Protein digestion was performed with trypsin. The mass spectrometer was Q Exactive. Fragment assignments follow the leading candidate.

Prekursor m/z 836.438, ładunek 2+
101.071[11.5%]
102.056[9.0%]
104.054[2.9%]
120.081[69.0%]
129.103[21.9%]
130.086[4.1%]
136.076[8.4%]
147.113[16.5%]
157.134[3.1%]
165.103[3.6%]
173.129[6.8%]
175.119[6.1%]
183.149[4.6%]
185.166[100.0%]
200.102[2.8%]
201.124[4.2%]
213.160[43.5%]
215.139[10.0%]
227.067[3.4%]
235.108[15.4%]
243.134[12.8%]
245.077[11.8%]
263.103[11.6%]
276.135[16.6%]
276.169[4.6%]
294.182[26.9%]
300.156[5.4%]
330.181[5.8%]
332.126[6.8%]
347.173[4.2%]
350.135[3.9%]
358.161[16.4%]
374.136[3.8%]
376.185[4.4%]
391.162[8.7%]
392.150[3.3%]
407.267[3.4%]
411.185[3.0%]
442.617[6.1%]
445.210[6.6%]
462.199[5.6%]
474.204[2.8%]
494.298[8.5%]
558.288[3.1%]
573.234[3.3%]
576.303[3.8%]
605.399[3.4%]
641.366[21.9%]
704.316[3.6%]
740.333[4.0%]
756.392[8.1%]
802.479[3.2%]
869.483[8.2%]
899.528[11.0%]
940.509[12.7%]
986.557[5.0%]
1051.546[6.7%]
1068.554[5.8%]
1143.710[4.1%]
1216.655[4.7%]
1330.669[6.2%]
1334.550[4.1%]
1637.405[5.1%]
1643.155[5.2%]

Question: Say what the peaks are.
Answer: {"immonium Q": 101.071, "immonium E": 102.056, "immonium F": 120.081, "y1-H2O": 129.103, "y1-NH3": 130.086, "y1": 147.113, "int SL-CO": 173.129, "a2": 185.166, "int QA": 200.102, "int SL": 201.124, "b2": 213.160, "int LE-CO": 215.139, "int ED-H2O": 227.067, "int FS": 235.108, "int LE": 243.134, "int ED": 245.077, "int DF": 263.103, "int FQ": 276.135, "y2-H2O": 276.169, "y2": 294.182, "int ALD": 300.156, "int DFS-H2O": 332.126, "int FQA": 347.173, "int DFS": 350.135, "int LED": 358.161, "int LDF": 376.185, "int DFQ": 391.162, "y3": 407.267, "int DFQA": 462.199, "y4": 494.298, "y5": 641.366, "y6": 756.392, "y7": 869.483, "y8": 940.509, "y9-NH3": 1051.546, "y11": 1330.669}

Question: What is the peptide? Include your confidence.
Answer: VLEDFQALDFSLFK (0.99)